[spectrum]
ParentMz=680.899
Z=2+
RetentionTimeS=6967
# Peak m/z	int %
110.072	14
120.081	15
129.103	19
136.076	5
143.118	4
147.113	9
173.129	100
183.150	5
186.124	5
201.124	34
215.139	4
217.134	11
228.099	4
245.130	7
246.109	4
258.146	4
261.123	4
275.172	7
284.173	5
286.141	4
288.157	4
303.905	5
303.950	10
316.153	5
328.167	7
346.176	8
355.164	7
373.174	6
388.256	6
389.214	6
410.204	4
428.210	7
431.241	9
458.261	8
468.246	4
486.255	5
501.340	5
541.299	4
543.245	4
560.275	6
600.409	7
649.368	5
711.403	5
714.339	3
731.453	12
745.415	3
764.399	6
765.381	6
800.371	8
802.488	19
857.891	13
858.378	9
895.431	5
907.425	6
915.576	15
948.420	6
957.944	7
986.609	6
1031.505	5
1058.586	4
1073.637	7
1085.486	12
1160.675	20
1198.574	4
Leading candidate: SISSALAMVILGAK
Confidence in the match: 98%
Theoretical neutral mass: 1359.7796 Da
Intensity explained: 50%
Bonds covered: 11 of 13
Observed mass: 1359.783 Da
Residues whose order the peaks leave open: S1-I2, G12-A13
Annotated peaks:
- 129.10: y(1)-H2O
- 147.11: y(1)
- 173.13: a(2)
- 201.12: b(2)
- 228.10: internal SSA-H2O
- 246.11: internal SSA
- 258.15: y(3)-NH3
- 275.17: y(3)
- 288.16: b(3)
- 388.26: y(4)
- 501.34: y(5)
- 541.30: b(6)-H2O
- 600.41: y(6)
- 731.45: y(7)
- 802.49: y(8)
- 915.58: y(9)
- 986.61: y(10)
- 1073.64: y(11)
- 1160.68: y(12)

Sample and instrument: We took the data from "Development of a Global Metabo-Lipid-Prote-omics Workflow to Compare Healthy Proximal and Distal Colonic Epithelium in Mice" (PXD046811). The sample under study is from Mus musculus. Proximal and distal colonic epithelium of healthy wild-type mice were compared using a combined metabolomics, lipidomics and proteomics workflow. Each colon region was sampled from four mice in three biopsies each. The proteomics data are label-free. Conditions of this sample: genotype: wild type; health: healthy. Peptides were generated by digestion with trypsin. Spectra were recorded on Q Exactive HF-X using HCD fragmentation.